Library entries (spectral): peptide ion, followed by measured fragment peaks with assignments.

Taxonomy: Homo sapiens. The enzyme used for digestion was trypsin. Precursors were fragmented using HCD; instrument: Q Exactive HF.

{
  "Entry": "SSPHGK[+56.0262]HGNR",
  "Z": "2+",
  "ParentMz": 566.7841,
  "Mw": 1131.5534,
  "peak_list": {"80.485": 2,"84.081": 3,"110.072": [5, "immonium H"],"112.087": [3, "immonium R-NH3"],"129.103": 6,"130.098": 2,"136.076": 2,"140.107": 3,"147.077": [7, "a2"],"166.061": 7,"175.072": [5, "b2"],"175.120": [18, "y1"],"203.122": 10,"207.125": [8, "int(PH-CO)"],"216.280": 4,"217.108": 4,"231.116": 3,"232.140": 2,"235.119": [18, "int(PH)"],"240.133": 3,"254.115": [4, "b3-H2O"],"272.131": 2,"289.162": [5, "y2"],"303.221": 2,"303.263": 4,"321.157": 6,"322.189": [2, "int(K[+56.0262]H)"],"323.191": 2,"331.235": 2,"346.185": [10, "y3"],"362.700": [2, "y6++"],"381.189": [6, "a4"],"388.188": 2,"409.184": [6, "b4"],"422.221": 2,"431.227": [46, "y7++"],"436.218": 16,"443.709": 3,"452.713": 3,"462.235": 8,"466.208": [3, "b5"],"470.748": 30,"479.753": [100, "y8++"],"483.243": [19, "y4"],"484.240": 2,"502.245": 2,"523.283": 10,"532.247": 2,"542.769": 5,"548.284": 6,"548.775": 17,"557.777": [12, "p-H2O++"],"559.297": 3,"647.280": 5,"650.328": [4, "b6"],"667.368": [7, "y5"],"707.359": [3, "y6-NH3"],"724.387": [64, "y6"],"775.369": 4,"787.387": [2, "b7"],"844.414": [3, "b8"],"861.446": [22, "y7"],"904.413": 8,"958.500": [10, "y8"]}
}
Assignment confidence: good, 90%